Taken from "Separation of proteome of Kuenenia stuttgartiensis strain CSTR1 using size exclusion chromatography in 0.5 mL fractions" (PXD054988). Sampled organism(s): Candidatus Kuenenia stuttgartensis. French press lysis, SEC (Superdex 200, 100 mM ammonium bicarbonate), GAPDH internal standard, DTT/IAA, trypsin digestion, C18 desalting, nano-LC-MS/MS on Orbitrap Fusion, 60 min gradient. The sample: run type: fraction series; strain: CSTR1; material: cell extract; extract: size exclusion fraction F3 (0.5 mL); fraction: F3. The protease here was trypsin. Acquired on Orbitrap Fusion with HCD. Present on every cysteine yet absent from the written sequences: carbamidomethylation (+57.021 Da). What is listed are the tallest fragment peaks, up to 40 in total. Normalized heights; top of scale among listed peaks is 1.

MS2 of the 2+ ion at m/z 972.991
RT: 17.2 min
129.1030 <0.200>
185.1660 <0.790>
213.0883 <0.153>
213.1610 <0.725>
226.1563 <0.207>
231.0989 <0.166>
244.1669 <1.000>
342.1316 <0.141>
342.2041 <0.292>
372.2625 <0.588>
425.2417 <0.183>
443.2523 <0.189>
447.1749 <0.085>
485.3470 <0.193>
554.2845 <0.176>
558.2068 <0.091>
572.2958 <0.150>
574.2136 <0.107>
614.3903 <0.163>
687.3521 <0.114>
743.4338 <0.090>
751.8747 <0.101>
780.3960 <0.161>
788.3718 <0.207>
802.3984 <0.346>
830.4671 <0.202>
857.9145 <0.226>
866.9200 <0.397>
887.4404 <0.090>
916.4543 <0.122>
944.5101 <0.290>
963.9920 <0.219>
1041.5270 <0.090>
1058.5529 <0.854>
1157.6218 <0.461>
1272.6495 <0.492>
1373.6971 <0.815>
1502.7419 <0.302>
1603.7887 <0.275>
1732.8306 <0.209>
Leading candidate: LVETETDVNNSEEIKPK
P(correct): 0.99
Not ruled out: -
Mods: none; Elemental formula: C82H137N21O33; Calculated mass: 1943.9688 Da; Explained intensity: 96%; Bonds covered: 15 of 16; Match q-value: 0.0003; Protein's organism: Kuenenia stuttgartiensis; Observed mass: 1943.967 Da; Termini: one end was not made by the enzyme
Explained peaks:
y2 244.1669
y9 1058.5529
y12 1373.6971
a2 185.1660
b2 213.1610
y3 372.2625
y11 1272.6495
y10 1157.6218
y15^2+ 866.9200
y14^2+ 802.3984
y13 1502.7419
b3 342.2041
y8 944.5101
y14 1603.7887
y15-18^2+ 857.9145
prec-18^2+ 963.9920
y15 1732.8306
b7 788.3718
y2-18 226.1563
y7 830.4671
y1-18 129.1030
y4 485.3470
b4 443.2523
b4-18 425.2417
b5-18 554.2845
ET internal 231.0989
y5 614.3903
ET-18 internal 213.0883
b5 572.2958
y16^2+ 916.4543
y12^2+ 687.3521
y13^2+ 751.8747
b8 887.4404
y6 743.4338
y9-17 1041.5270
TETD internal 447.1749